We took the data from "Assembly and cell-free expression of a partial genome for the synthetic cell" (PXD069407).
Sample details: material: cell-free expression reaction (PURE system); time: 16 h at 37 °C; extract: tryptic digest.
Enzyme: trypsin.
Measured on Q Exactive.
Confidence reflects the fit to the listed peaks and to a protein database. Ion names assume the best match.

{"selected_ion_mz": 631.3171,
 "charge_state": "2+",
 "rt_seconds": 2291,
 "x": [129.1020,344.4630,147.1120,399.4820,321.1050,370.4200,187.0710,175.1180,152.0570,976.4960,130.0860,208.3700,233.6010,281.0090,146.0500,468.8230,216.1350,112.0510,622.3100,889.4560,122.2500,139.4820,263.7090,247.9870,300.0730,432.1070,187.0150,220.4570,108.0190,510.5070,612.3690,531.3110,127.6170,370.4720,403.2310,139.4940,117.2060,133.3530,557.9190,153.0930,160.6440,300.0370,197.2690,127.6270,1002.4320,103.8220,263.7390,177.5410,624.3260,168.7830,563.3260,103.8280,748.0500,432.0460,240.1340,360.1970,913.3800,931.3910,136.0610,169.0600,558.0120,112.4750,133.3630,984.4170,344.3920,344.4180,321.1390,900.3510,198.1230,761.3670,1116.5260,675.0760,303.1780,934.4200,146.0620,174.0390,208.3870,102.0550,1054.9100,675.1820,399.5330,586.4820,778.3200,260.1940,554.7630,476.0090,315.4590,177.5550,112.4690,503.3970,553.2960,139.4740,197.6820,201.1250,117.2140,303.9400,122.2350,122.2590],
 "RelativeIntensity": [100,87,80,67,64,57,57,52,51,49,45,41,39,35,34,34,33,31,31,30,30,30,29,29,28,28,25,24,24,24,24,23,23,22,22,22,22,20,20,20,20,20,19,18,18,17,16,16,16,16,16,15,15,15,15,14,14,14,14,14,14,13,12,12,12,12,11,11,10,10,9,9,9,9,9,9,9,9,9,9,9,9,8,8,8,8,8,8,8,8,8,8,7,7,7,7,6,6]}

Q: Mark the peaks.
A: 147.1120 = y1 +K | 260.1940 = y2 +L | 531.3110 = y5 +AEA | 761.3670 = y7 +DD | 889.4560 = y8 +K | 976.4960 = y9 +S | 187.0710 = b2 +EG | 931.3910 = b9 | 1002.4320 = b10 +A | 129.1020 = y1-H2O | 130.0860 = y1-NH3 | 169.0600 = b2-H2O | 913.3800 = b9-H2O | 984.4170 = b10-H2O | 102.0550 = a1 | 622.3100 = precursor-H2O 2+

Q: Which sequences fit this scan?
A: EGVSKDDAEALK - 99%

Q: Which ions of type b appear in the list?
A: b2, b9 and b10.